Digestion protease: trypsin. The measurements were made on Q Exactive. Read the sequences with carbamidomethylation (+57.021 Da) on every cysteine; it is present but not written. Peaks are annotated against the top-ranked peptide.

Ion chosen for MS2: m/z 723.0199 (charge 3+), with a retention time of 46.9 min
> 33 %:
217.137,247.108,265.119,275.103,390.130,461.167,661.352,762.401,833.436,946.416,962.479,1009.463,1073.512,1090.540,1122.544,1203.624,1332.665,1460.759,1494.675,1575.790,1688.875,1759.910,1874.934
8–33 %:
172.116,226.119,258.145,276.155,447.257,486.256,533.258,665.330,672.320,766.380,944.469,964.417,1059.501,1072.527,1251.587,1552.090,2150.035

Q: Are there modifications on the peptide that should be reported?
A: No modification to report.

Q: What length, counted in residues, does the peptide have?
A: 18 residues long.

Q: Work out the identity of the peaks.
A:
ion	m/z
y2 +EK	276.155
y4 +QE	533.258
y5 +K	661.352
y6 +T	762.401
y7 +A	833.436
y8 +E	962.479
y9 +Q	1090.540
y10 +I	1203.624
y11 +E	1332.665
y12 +K	1460.759
y13 +D	1575.790
y14 +L	1688.875
y15 +A	1759.910
y16 +D	1874.934
y2-H2O	258.145
y8-H2O	944.469
y9-H2O	1072.527
y9-NH3	1073.512
b2-H2O	275.103
b3-H2O	390.130
b4-H2O	461.167
b8-H2O	946.416
b9-H2O	1059.501
a2	265.119
int(LDKE)	486.256

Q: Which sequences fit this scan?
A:
* EYDALDKEIQEATKQEEK (prob. 0.99)

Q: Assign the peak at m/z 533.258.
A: What appears at m/z 533.258 is y4, namely the last 4 residues (QEEK), charge 1+.

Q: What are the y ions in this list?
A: y2, y4, y5, y6, y7, y8, y9, y10, y11, y12, y13, y14, y15 and y16.